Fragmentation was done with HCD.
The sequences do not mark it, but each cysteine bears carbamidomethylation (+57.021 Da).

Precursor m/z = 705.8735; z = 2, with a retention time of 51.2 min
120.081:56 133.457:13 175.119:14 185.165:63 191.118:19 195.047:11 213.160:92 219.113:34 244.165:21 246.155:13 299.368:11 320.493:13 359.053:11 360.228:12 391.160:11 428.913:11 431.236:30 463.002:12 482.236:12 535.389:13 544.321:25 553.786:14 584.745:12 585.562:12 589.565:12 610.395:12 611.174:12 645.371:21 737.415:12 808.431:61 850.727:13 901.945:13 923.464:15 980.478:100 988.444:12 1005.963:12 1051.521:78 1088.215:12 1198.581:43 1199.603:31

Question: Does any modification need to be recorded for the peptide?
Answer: None to report.

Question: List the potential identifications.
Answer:
  VLFAGDYTIANAR | 99%

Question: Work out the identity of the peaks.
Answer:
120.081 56 imm(F)
133.457 13 unknown
175.119 14 y1
185.165 63 a2
191.118 19 int FA-CO
195.047 11 unknown
213.160 92 b2
219.113 34 int FA
244.165 21 unknown
246.155 13 y2
299.368 11 unknown
320.493 13 unknown
359.053 11 unknown
360.228 12 b3
391.160 11 int FAGD
428.913 11 unknown
431.236 30 y4
463.002 12 unknown
482.236 12 y9-NH3++
535.389 13 unknown
544.321 25 y5
553.786 14 unknown
584.745 12 unknown
585.562 12 unknown
589.565 12 unknown
610.395 12 unknown
611.174 12 unknown
645.371 21 y6
737.415 12 unknown
808.431 61 y7
850.727 13 unknown
901.945 13 unknown
923.464 15 y8
980.478 100 y9
988.444 12 unknown
1005.963 12 unknown
1051.521 78 y10
1088.215 12 unknown
1198.581 43 y11
1199.603 31 unknown

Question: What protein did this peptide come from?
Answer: Protein XRP2 (RP2, O75695), residues 239 to 251.

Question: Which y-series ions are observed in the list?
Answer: y1, y2, y4, y5, y6, y7, y8, y9, y10 and y11.